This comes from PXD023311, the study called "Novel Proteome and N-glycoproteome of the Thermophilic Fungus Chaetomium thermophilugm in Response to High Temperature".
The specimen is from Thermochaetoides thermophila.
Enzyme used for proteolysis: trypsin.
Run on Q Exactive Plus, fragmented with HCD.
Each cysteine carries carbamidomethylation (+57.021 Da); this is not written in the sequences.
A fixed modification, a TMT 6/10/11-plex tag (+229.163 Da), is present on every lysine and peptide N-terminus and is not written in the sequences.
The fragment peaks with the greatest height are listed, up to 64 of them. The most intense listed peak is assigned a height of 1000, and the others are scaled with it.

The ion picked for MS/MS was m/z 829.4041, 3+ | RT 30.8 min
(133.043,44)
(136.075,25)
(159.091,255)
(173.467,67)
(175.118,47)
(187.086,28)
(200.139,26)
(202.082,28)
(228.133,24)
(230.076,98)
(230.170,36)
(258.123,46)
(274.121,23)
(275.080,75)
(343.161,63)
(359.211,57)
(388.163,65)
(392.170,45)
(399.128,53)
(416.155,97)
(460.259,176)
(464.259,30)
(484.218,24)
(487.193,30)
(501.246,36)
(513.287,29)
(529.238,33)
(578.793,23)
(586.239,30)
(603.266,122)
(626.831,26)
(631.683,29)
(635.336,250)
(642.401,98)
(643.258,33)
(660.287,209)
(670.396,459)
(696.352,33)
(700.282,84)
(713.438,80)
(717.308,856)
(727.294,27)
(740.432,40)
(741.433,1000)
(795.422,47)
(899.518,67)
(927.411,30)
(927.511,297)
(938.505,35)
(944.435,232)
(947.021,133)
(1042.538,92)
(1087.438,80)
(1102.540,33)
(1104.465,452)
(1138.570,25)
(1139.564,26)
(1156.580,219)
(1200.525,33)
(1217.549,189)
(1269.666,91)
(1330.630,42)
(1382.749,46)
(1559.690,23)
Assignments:
m/z 175.118: y1
m/z 392.170: y3
m/z 603.266: y5
m/z 660.287: y6
m/z 717.308: y7
m/z 944.435: y9
m/z 1104.465: y10
m/z 1217.549: y11
m/z 1330.630: y12
m/z 1559.690: y14
m/z 359.211: b1
m/z 460.259: b2
m/z 670.396: b4
m/z 741.433: b5
m/z 927.511: b6
m/z 1042.538: b7
m/z 1156.580: b8
m/z 1269.666: b9
m/z 1382.749: b10
m/z 586.239: y5-NH3
m/z 643.258: y6-NH3
m/z 700.282: y7-NH3
m/z 927.411: y9-NH3
m/z 1087.438: y10-NH3
m/z 1200.525: y11-NH3
m/z 1138.570: b8-H2O
m/z 1139.564: b8-NH3
m/z 642.401: a4
m/z 713.438: a5
m/z 899.518: a6
m/z 200.139: internal NL-CO
m/z 202.082: internal N[Deamidated]N-CO
m/z 228.133: internal NL
m/z 230.076: internal N[Deamidated]N
m/z 258.123: internal AW
m/z 274.121: internal LC
m/z 275.080: internal CN
m/z 343.161: internal N[Deamidated]NL
m/z 388.163: internal LCN
m/z 416.155: internal WN[Deamidated]N
m/z 487.193: internal AWN[Deamidated]N
m/z 501.246: internal NLLC
m/z 529.238: internal WN[Deamidated]NL
m/z 133.043: imm(C(cam))
m/z 159.091: imm(W)
m/z 230.170: intact tag
ID: ETPIAWN[Deamidated]NLLCNIGGPNGCR (prob. 95%); or ETPIAWNN[Deamidated]LLCNIGGPNGCR (prob. 5%)
Positional isomers that this scan does not fully resolve.
Modified residues: deamidation on N7; Chemical formula: C103[13C]4H169N30[15N]O33S2; Intensity explained: 87%; Bonds covered: 15 of 19; Source protein: Glucoamylase (CTHT_0002240, G0RZA2); Residues: 75-94; Residues whose order the peaks leave open: P3-I4, N12-I13, P16-N17, G18-C19